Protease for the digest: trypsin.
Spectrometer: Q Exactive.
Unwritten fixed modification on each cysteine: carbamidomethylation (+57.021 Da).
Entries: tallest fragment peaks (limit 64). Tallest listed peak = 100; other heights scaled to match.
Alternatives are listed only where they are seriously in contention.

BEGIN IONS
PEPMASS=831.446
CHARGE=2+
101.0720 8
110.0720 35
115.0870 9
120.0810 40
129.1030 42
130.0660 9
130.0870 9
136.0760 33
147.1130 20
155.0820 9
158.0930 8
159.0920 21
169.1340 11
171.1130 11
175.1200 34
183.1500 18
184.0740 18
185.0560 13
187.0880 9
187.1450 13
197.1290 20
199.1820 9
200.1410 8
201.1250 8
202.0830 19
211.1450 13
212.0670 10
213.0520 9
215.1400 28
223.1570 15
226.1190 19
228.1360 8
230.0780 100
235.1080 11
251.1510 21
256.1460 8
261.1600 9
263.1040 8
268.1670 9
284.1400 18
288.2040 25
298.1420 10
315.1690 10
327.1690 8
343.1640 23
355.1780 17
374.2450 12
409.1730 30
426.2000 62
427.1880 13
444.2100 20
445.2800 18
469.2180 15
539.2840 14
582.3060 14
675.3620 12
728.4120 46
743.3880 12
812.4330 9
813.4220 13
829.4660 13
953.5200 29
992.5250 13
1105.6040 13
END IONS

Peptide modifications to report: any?
Nope.

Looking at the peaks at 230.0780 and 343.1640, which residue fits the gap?
A residue mass of 113.0841, that of leucine or isoleucine (L/I), matches the observed gap of 113.0860.

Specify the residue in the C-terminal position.
Lysine, symbol K.

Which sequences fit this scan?
DNITIIYTPWANLK
Match confidence: 0.99

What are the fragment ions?
b2 (230.0780); b4-H2O (426.2000); y6 (728.4120); y1-H2O (129.1030); Y immonium (136.0760); internal-IT (215.1400); b3 (343.1640); W immonium (159.0920); b4 (444.2100); y1 (147.1130); internal-IT-H2O (197.1290); a2 (202.0830); internal-PW (284.1400); y4 (445.2800); internal-PWA (355.1780); internal-PWAN (469.2180); internal-PWANL (582.3060); b5-H2O (539.2840); y7 (829.4660); internal-IT-CO (187.1450); y8 (992.5250); y9 (1105.6040); b4-NH3 (427.1880); y3 (374.2450); a3 (315.1690); b2-H2O (212.0670); b2-NH3 (213.0520); y1-NH3 (130.0870); y7-NH3 (812.4330); internal-PW-CO (256.1460); internal-NI (228.1360); internal-NI-CO (200.1410)